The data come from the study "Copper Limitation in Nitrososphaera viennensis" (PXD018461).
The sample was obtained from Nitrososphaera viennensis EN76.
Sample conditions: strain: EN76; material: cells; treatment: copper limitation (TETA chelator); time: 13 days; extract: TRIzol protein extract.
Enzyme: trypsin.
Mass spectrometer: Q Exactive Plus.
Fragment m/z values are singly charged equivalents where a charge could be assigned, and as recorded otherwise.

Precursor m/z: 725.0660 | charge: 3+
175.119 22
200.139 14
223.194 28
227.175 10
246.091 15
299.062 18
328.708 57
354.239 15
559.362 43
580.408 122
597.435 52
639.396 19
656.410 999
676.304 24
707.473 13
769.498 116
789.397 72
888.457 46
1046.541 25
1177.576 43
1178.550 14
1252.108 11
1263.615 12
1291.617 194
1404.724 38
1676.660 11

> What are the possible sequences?
LYDFHIVTGMNIIPTAVIR [0.99]

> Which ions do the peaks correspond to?
175.119: y1, 559.362: y5, 656.410: y6, 328.708: y6^2+, 769.498: y7, 676.304: b5, 789.397: b6, 888.457: b7, 1046.541: b9, 1177.576: b10, 1291.617: b11, 1404.724: b12, 1263.615: a11, 227.175: internal II, 246.091: internal MN

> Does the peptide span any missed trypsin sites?
No.

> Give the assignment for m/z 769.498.
The peak at m/z 769.498 is the ion y7, which here means the last 7 residues (IPTAVIR), charge 1+.

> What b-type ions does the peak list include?
b5, b6, b7, b9, b10, b11 and b12.

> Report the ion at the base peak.
The peak at m/z 656.410 comes from y6, that is, the last 6 residues (PTAVIR), charge 1+.